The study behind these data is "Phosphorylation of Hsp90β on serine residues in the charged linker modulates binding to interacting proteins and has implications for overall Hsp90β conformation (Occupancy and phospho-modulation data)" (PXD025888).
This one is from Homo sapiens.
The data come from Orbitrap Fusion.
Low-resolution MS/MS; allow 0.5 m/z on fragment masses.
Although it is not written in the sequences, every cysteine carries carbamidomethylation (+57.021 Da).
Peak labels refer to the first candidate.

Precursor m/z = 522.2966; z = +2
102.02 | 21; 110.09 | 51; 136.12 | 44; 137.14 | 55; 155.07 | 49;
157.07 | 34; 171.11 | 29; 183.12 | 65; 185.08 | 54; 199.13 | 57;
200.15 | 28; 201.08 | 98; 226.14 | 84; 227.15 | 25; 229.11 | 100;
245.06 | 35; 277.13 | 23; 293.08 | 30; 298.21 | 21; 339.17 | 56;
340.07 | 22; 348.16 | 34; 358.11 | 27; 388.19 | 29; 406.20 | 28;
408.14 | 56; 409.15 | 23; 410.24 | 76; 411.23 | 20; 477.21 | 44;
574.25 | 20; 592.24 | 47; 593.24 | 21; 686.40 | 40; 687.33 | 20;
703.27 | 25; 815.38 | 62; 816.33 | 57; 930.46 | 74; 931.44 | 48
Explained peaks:
136.12 Imm-Y
137.14 y1-H2O+
155.07 y1+
201.08 a2+
226.14 y2+
229.11 b2+
339.17 y3+
358.11 b3+
408.14 y7++
410.24 y4+
411.23 y4+ M+1
686.40 y6+
815.38 y7+
930.46 y8+
931.44 y8+ M+1
Peptide: LDEYIAIAK(+8) [99%]
Molecular formula: C42[13C]6H78N8[15N]2O15 | Calculated mass: 1042.5790 Da | Error: -0.3 ppm | Intensity explained: 51% | Bond coverage: 7 of 8 | Measured neutral mass: 1042.579 Da | Order not shown by the fragments: Y4-I5